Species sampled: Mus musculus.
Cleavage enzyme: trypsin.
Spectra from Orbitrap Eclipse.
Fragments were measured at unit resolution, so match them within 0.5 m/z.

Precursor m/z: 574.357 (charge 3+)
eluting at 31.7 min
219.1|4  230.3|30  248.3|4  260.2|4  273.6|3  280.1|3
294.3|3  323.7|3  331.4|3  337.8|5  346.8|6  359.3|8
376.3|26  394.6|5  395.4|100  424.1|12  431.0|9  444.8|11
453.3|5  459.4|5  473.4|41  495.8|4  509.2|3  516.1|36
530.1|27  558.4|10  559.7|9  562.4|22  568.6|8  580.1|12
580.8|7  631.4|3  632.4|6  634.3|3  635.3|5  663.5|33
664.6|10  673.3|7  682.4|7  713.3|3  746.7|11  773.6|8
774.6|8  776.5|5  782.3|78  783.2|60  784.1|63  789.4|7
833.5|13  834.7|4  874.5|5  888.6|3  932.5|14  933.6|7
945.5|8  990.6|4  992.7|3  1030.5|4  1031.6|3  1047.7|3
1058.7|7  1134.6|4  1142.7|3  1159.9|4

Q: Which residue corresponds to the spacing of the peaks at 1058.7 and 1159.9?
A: That is a gap of 101.2, so it matches threonine (T) (residue mass 101.0).

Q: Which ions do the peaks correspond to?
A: 376.3 -> y1; 562.4 -> y2; 663.5 -> y3; 776.5 -> y4; 833.5 -> y5; 932.5 -> y6; 1047.7 -> y7; 1134.6 -> y8; 294.3 -> b1^2; 337.8 -> b2^2; 789.4 -> b3; 395.4 -> b3^2; 888.6 -> b4; 444.8 -> b4^2; 945.5 -> b5; 473.4 -> b5^2; 1058.7 -> b6; 530.1 -> b6^2; 1159.9 -> b7; 580.1 -> b7^2; 673.3 -> b8^2; 359.3 -> y1-NH3; 1142.7 -> b7-NH3; 664.6 -> y3 iso1; 834.7 -> y5 iso1; 933.6 -> y6 iso1

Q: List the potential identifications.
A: [TMT6plex]-K[TMT6plex]SDVGITWK[TMT6plex], 0.99

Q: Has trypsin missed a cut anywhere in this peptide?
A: No cut occurred after K1, so the count is 1.